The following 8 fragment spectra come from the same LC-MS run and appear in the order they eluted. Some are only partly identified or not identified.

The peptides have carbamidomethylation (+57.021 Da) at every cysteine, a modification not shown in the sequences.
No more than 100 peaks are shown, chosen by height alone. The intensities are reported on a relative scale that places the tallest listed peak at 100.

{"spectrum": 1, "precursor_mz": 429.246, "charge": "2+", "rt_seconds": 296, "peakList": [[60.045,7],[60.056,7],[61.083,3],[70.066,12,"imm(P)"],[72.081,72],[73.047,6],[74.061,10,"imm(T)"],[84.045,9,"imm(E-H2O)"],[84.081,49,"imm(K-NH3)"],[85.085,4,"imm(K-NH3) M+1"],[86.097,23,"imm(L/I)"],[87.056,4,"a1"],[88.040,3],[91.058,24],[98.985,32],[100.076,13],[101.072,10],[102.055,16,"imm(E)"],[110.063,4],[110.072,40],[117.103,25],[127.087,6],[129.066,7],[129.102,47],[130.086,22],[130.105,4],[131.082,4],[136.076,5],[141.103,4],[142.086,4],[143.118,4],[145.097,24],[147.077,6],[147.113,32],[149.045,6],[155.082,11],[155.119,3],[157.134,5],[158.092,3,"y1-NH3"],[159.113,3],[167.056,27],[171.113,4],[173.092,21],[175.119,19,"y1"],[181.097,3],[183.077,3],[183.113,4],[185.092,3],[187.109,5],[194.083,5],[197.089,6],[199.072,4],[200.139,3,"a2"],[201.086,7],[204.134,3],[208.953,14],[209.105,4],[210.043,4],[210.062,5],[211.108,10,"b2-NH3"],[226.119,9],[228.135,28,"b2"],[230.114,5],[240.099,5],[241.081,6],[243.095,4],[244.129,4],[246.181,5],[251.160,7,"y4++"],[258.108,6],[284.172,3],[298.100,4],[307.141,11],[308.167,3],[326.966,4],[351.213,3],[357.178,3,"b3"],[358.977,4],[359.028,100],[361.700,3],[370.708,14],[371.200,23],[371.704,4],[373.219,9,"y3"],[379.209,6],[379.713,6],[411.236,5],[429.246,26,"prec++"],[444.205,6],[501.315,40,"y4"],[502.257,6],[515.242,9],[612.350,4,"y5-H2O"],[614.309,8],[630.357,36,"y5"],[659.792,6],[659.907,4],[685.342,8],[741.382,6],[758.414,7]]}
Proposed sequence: NIEKTPR
Probability: 0.30

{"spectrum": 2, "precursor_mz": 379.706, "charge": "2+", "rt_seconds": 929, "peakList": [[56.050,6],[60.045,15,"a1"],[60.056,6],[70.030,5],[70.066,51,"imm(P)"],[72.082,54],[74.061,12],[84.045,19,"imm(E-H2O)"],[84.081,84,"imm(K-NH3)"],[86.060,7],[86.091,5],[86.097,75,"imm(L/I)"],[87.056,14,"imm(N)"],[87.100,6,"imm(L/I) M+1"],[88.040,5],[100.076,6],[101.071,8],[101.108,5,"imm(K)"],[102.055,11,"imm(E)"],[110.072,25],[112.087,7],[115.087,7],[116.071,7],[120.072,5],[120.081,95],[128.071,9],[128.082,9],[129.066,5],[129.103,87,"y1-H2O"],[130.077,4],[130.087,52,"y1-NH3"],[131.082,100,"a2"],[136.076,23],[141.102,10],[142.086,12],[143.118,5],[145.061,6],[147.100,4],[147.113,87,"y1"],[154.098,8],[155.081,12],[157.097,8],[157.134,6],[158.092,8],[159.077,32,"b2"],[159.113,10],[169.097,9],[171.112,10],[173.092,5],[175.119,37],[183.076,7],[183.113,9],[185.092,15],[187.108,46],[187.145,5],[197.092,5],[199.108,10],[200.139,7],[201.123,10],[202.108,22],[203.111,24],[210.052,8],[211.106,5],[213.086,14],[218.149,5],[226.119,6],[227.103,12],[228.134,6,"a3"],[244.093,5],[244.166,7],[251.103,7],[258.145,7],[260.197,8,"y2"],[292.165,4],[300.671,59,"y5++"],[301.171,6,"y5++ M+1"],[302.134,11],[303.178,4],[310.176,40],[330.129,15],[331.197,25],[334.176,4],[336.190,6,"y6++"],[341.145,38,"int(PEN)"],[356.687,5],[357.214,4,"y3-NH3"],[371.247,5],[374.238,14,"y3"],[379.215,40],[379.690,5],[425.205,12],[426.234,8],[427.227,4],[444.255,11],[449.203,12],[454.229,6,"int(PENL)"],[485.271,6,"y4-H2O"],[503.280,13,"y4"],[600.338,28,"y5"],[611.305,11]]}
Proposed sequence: SAPENLK
Probability: 0.95
Calculated mass: 757.3970 Da; Organism: Caenorhabditis elegans

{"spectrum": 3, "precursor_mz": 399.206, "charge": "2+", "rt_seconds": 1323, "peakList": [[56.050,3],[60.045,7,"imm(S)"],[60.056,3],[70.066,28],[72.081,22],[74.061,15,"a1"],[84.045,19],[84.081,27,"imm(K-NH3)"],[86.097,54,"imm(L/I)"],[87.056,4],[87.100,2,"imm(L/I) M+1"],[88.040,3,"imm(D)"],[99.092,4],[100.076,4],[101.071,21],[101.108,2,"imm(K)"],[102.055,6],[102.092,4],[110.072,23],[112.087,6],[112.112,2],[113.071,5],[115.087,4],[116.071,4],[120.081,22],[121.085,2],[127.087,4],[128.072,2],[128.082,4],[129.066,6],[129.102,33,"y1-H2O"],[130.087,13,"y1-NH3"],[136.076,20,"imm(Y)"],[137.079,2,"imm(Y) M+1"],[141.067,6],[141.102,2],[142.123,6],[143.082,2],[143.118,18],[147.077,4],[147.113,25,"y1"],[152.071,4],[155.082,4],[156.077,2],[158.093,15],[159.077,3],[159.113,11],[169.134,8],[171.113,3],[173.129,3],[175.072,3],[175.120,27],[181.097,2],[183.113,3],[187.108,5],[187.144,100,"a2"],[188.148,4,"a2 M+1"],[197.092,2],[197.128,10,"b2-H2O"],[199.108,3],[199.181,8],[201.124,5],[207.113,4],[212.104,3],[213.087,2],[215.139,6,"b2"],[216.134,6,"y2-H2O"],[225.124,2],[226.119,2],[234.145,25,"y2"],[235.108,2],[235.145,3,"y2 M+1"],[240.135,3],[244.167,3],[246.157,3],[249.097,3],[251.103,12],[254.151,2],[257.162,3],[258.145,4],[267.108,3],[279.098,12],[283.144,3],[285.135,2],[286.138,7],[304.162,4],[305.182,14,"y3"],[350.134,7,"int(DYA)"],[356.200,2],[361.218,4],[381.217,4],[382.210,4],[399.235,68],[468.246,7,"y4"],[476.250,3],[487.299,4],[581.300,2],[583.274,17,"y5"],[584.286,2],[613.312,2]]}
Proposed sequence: TIDYASK
Probability: 0.85
Calculated mass: 796.3967 Da; Organism: Caenorhabditis elegans

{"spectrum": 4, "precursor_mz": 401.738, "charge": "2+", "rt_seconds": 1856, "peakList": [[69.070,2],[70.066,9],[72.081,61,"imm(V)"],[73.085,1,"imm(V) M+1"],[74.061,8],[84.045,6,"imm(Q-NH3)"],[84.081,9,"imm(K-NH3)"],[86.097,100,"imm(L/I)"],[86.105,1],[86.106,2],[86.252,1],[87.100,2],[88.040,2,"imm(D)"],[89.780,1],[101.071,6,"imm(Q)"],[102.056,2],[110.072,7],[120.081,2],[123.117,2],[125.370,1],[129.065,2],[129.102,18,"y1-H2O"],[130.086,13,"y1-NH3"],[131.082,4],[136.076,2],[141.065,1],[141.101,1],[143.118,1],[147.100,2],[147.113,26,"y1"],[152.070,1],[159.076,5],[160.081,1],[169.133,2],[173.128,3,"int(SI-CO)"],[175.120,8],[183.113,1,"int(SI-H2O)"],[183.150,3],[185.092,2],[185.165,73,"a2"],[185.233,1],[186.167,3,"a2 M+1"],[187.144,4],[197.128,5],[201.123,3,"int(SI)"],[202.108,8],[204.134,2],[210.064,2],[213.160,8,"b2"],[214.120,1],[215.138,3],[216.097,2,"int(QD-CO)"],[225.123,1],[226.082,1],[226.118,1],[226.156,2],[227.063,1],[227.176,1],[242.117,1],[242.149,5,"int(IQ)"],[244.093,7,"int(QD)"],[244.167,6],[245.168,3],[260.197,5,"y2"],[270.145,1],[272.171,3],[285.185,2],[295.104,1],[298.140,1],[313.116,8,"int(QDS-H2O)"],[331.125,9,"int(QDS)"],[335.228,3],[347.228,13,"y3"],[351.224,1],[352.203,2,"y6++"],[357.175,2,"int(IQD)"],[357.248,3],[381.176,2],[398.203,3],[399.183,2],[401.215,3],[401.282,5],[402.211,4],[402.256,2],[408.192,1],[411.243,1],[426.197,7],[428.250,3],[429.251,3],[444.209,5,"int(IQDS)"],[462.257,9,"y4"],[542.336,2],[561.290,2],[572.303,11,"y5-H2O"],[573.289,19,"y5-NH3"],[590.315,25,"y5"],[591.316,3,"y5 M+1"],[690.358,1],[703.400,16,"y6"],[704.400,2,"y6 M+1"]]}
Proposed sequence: VIQDSIK
Probability: 0.95
Calculated mass: 801.4596 Da

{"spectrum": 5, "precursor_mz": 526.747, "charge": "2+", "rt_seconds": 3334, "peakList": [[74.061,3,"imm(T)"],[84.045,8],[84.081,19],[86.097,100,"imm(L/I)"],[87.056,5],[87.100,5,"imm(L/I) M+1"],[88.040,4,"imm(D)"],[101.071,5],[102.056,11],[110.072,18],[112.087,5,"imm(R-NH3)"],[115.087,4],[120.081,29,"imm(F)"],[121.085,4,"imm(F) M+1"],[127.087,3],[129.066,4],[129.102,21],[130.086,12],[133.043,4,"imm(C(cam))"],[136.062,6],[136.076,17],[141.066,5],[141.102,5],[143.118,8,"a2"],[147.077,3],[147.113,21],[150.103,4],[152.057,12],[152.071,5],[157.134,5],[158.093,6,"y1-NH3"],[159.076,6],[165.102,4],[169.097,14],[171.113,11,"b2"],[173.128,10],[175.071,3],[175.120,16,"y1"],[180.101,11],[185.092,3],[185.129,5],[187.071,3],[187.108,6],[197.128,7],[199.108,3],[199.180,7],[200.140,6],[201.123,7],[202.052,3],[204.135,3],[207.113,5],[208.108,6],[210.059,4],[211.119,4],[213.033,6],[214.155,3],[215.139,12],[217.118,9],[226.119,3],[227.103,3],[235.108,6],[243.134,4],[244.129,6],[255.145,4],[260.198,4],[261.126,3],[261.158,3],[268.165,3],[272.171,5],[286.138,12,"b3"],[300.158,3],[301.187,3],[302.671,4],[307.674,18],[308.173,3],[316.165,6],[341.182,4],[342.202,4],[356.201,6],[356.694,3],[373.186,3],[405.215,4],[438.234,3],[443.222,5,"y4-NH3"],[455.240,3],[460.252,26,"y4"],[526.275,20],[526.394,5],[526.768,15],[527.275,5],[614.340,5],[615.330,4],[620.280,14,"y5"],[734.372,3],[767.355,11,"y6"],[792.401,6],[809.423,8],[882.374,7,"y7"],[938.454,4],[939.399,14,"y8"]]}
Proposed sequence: LGDFCPSTR
Probability: 0.90
Calculated mass: 1051.4757 Da; Organism: Caenorhabditis elegans

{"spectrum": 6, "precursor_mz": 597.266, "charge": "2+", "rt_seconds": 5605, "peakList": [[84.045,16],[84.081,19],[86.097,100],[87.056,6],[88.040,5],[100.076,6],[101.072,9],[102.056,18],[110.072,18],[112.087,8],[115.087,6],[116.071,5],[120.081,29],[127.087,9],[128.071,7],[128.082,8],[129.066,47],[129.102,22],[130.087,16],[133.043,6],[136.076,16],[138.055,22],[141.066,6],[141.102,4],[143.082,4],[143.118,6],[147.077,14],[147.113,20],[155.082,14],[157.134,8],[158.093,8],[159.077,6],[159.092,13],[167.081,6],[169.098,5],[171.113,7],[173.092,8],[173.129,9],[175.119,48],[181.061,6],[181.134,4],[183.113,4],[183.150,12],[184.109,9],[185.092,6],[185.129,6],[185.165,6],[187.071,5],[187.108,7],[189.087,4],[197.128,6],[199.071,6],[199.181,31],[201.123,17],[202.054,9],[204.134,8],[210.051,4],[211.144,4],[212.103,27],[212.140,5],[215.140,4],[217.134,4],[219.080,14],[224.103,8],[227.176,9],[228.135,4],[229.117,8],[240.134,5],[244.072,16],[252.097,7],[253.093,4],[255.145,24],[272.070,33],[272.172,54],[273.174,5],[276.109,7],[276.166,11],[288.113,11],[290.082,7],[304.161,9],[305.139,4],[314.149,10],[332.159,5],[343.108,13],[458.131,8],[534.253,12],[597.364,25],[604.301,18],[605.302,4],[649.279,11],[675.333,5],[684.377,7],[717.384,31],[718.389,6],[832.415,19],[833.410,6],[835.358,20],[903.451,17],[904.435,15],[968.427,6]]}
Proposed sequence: no confident match

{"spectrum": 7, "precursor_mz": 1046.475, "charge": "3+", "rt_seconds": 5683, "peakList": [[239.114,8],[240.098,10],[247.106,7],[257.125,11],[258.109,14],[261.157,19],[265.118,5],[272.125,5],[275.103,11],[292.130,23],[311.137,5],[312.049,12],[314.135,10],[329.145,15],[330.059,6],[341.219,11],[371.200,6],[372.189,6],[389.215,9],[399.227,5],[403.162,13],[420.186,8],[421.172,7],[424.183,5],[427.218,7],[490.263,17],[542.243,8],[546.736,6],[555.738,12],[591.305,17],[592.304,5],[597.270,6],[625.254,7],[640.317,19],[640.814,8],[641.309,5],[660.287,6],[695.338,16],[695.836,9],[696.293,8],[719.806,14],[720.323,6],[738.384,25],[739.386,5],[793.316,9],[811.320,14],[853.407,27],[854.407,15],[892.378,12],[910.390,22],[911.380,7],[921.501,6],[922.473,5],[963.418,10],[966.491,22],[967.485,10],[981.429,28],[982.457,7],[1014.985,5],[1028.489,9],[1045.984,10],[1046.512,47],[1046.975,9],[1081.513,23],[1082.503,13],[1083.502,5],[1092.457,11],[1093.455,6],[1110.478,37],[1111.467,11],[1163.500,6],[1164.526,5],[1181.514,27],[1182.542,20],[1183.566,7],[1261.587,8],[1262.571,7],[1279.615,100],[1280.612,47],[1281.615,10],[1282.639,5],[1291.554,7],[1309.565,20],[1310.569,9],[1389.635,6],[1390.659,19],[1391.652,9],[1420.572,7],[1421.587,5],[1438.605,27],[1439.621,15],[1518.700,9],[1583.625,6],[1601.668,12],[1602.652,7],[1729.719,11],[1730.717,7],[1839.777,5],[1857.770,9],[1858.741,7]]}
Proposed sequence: none found

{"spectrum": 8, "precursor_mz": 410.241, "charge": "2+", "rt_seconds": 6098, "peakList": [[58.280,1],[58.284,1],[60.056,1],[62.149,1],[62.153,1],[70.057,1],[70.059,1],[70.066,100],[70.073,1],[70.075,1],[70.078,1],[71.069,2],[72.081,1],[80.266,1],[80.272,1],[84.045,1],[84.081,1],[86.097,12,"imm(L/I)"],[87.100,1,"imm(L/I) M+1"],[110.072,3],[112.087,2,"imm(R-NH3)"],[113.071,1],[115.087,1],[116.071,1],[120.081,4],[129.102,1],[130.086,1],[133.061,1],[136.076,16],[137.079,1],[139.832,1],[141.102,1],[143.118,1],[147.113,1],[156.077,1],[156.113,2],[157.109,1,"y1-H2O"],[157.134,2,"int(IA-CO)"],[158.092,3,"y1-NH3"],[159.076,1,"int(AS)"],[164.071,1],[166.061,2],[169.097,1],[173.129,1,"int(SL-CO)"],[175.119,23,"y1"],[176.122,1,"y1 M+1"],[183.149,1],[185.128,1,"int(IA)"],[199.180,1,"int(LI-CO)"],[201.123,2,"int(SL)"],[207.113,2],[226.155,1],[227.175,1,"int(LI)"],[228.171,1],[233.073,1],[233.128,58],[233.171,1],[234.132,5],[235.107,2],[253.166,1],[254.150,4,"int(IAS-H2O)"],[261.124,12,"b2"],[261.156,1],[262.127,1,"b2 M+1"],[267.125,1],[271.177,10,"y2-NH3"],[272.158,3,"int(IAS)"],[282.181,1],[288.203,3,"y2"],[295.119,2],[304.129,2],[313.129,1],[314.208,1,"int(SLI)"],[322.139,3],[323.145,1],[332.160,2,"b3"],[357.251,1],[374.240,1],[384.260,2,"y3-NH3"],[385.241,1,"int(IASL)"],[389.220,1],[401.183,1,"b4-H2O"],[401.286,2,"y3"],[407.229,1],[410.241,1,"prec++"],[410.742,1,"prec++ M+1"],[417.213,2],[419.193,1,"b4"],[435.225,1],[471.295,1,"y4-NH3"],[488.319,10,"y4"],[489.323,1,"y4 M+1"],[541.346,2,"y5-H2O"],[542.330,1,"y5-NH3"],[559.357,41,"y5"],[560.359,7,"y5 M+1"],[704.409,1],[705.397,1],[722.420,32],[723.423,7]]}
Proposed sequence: M(ox)IASLIR
Probability: 0.85
Calculated mass: 818.4684 Da; Organism: Caenorhabditis elegans

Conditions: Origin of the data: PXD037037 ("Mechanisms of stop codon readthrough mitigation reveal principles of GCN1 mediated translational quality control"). Species listed for the study: Caenorhabditis elegans and Homo sapiens. Protease: trypsin. Fragmentation: HCD; instrument: Q Exactive HF.